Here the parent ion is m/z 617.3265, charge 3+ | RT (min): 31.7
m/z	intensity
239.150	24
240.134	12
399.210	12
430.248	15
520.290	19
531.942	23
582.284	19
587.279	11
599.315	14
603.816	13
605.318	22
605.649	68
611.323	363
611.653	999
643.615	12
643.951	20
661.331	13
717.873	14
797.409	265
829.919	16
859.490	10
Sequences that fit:
1) QKPFQSSSTPLHLSHR: strong, 90%
Modified residues: none
Chemical formula: C81H128N26O24
Error: -1.0 ppm
Explained intensity: 90%
Backbone bonds with an ion: 4 of 15
Protein match: WD repeat and HMG-box DNA-binding protein 1 (Wdhd1, P59328)
Order taken from the database: Q1-K2, P3-Q5, S6-T9, P10-L13, S14-R16
Peak annotations: 399.210 y3; 859.490 y7; 430.248 y7++; 611.323 y11++; 797.409 y14++; 531.942 y14+++; 239.150 b2-H2O; 240.134 b2-NH3; 661.331 b12-NH3++; 717.873 b13-NH3++; 829.919 b15-NH3++; 611.653 parent-NH3+++

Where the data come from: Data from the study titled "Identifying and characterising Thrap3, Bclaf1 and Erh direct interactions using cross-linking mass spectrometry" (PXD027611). Organism: Mus musculus. Conditions of this sample: strain: mouse embryonic stem cells; material: nuclear extract; treatment: DSSO cross-linking; extract: anti-ARID1A immunoprecipitation, high-pH reversed-phase fractionated. Digested with trypsin. Peptides were fragmented with CID and the spectra were recorded on Orbitrap Fusion Lumos.